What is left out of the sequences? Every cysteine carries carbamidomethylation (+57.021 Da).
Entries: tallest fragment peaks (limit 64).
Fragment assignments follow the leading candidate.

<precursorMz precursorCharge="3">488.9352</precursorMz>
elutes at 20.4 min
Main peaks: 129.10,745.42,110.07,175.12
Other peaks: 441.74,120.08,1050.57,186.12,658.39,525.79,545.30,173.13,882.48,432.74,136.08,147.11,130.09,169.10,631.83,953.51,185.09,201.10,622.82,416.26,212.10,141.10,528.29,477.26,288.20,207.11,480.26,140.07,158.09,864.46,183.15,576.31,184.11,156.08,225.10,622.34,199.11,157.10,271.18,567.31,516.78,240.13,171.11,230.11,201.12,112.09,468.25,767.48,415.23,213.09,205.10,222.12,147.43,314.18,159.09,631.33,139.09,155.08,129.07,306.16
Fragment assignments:
y1 +R 175.12
y2 +L 288.20
y3 +Q 416.26
y4 +E 545.30
y5 +L 658.39
y6 +S 745.42
y7 +H 882.48
y7^2 441.74
y8 +A 953.51
y8^2 477.26
y9 +P 1050.57
y9^2 525.79
y10^2 +T 576.31
b2 +GK 186.12
b3 +Q 314.18
b4 +T 415.23
y1-NH3 158.09
y2-NH3 271.18
y7-H2O 864.46
y7-H2O^2 432.74
y8-H2O^2 468.25
y9-H2O^2 516.78
y10-H2O^2 567.31
y11-H2O^2 631.33
y11-NH3^2 631.83
b2-NH3 169.10
int. TP-CO 171.11
int. SL-CO 173.13
int. TP 199.11
int. SL 201.12
int. QT-H2O 212.10
int. HS 225.10
int. QT 230.11
int. PAH 306.16
Imm-H 110.07
Imm-R-NH3 112.09
Call: GKQTPAHSLEQLR (0.99)
Mods: none
Formula: C62H105N21O20
Calculated monoisotopic mass: 1463.7845 Da
Precursor mass error: -0.5 ppm
Cleavages seen: 11 of 12
Order not shown by the fragments: G1-K2

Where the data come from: Sample details: run type: standard. These are HCD spectra. No biological sample was used; the peptides were synthesised.